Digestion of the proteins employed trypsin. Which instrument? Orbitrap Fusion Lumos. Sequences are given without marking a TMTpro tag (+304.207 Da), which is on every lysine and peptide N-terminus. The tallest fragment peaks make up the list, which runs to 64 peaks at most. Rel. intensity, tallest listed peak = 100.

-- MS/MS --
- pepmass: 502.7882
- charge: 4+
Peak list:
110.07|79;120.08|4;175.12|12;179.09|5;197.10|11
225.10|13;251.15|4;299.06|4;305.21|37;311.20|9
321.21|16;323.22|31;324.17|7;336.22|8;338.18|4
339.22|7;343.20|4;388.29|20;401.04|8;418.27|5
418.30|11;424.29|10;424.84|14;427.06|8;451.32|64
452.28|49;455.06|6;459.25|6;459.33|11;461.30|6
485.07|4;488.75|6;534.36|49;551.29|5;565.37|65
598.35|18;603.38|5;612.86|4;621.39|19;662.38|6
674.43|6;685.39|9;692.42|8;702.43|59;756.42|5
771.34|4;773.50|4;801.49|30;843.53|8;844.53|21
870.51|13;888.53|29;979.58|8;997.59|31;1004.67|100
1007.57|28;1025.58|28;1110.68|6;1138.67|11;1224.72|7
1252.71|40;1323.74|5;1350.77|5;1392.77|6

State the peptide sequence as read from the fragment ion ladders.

From precursor m/z 502.7882 and charge 4+, the neutral mass comes to 2007.124 Da.

From a start of water plus a proton (19.018), the y ions read from the C-terminal end:
y1 451.32: +432.30 = K(+304.21)
y2 598.35: +147.03 = M(+15.99)
y3 685.39: +87.04 = S
y4 756.42: +71.03 = A
Whole peptide (MH+) minus the last y ion: 1251.71 = an unassigned stretch

The b ions, taken from the N-terminus, build up from a proton (1.007):
b1 452.28: +451.27 = F with the terminal +304.21
b2 565.37: +113.09 = L/I
b3 702.43: +137.06 = H
b4 801.49: +99.06 = V
b5 888.53: +87.04 = S
b6 1025.58: +137.05 = H
b7 1138.67: +113.09 = L/I
b8 1252.71: +114.04 = N
b9 1323.74: +71.03 = A
Gap between the last b ion and the whole peptide (MH+, less water): 666.38 = an unassigned stretch

The matching peptide is FIHVSHLNASM[Oxidation]K; 2007.122 Da is its calculated mass. The mass differences alone cannot distinguish L from I.

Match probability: 99%
What each peak is:
451.32: y1
598.35: y2
685.39: y3
343.20: y3++
756.42: y4
452.28: b1
565.37: b2
702.43: b3
801.49: b4
888.53: b5
1025.58: b6
1138.67: b7
1252.71: b8
1323.74: b9
662.38: b9++
534.36: y2-CH4SO
621.39: y3-CH4SO
311.20: y3-CH4SO++
692.42: y4-CH4SO
870.51: b5-H2O
1007.57: b6-H2O
1392.77: b10-H2O
424.29: a1
674.43: a3
773.50: a4
997.59: a6
1110.68: a7
1224.72: a8
197.10: int SH-CO
225.10: int SH
251.15: int IH
324.17: int HVS
338.18: int SHL
110.07: H immonium
120.08: F immonium
305.21: cleaved tag